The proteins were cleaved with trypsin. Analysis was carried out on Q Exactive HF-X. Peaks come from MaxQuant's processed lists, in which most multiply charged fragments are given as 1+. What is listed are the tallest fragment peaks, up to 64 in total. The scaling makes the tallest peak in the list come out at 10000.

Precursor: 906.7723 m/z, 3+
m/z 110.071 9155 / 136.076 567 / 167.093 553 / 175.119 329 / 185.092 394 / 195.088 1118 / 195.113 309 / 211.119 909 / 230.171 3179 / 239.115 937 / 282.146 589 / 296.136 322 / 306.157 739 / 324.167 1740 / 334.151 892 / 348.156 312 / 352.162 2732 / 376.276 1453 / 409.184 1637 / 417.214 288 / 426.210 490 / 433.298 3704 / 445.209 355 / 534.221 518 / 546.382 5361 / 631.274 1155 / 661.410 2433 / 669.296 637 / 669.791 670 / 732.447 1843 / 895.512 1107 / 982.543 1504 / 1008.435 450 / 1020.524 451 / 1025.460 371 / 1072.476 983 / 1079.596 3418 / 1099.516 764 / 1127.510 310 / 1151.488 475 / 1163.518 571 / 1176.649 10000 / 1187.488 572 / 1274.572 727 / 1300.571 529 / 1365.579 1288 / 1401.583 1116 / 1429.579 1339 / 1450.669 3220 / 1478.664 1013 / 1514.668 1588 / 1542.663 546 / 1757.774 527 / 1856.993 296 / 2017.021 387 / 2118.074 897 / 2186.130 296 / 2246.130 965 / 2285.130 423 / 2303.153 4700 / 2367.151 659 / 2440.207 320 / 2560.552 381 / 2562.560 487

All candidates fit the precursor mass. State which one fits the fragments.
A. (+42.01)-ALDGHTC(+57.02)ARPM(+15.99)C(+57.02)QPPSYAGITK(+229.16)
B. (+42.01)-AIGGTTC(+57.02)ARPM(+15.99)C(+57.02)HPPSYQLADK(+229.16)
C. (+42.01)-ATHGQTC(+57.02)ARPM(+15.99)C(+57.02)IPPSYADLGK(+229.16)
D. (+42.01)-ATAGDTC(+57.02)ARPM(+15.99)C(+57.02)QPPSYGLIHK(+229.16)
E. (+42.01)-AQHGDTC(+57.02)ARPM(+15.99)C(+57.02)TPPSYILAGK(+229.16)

Which one? C, (+42.01)-ATHGQTC(+57.02)ARPM(+15.99)C(+57.02)IPPSYADLGK(+229.16).

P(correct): 99%
Fragment annotation:
110.071: imm H
136.076: imm Y
167.093: internal HG-CO
185.092: internal PS
195.088: internal HG
195.113: internal PP
211.119: internal TH-CO
230.171: cleaved tag
239.115: internal TH
282.146: internal PPS
296.136: internal THG
324.167: a3
334.151: b3-H2O
348.156: internal PSY
352.162: b3
376.276: y1
409.184: b4
433.298: y2
445.209: internal PPSY
534.221: internal PSYAD
546.382: y3
631.274: internal PPSYAD
661.410: y4
732.447: y5
895.512: y6
982.543: y7
1008.435: b9-NH3
1025.460: b9
1079.596: y8
1163.518: b21-NH3++
1176.649: y9
1365.579: b12-CH4SO
1401.583: a12
1429.579: b12
1478.664: b13-CH4SO
1514.668: a13
1542.663: b13
1856.993: y15-CH4SO
2017.021: y16-CH4SO
2118.074: y17-CH4SO
2246.130: y18-CH4SO
2303.153: y19-CH4SO
2367.151: y19
2440.207: y20-CH4SO